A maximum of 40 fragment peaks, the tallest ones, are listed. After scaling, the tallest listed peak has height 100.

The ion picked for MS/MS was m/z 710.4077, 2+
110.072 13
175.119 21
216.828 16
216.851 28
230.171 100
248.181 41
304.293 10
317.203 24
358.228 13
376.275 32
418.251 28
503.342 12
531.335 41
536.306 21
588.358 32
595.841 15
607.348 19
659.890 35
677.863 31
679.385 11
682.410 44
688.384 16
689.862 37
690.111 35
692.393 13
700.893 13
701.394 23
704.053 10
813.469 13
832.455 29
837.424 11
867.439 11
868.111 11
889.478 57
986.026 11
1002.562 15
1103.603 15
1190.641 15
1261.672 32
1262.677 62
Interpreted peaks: y1 376.275 | y2 536.306 | y3 607.348 | y5 832.455 | y6 889.478 | y7 1002.562 | y8 1103.603 | b1 317.203 | b2 418.251 | b3 531.335 | b4 588.358 | b6 813.469 | a3 503.342 | intact tag 230.171
Ranking:
- [+229.1629]-STLGPQAC[+57.0215]K[+229.1629] [99%]
PTMs: a TMT 6/10/11-plex tag on the N-terminus, carbamidomethylation on C8 and a TMT 6/10/11-plex tag on K9 | Molecular formula: C55[13C]8H108N14[15N]2O18S | Precursor mass error: +3.6 ppm | Bonds covered: 7 of 8 | Protein: Rho guanine nucleotide exchange factor 28 (Arhgef28, P0C6P5)

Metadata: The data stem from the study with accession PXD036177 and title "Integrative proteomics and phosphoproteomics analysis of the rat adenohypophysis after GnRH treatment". Taxonomy: Rattus norvegicus. Experimental condition: material: adenohypophysis; multiplexed conditions: negative control and GnRH (gonadorelin) treated. Peptides were generated by digestion with trypsin. Peptides were fragmented with HCD and the spectra were recorded on Q Exactive HF.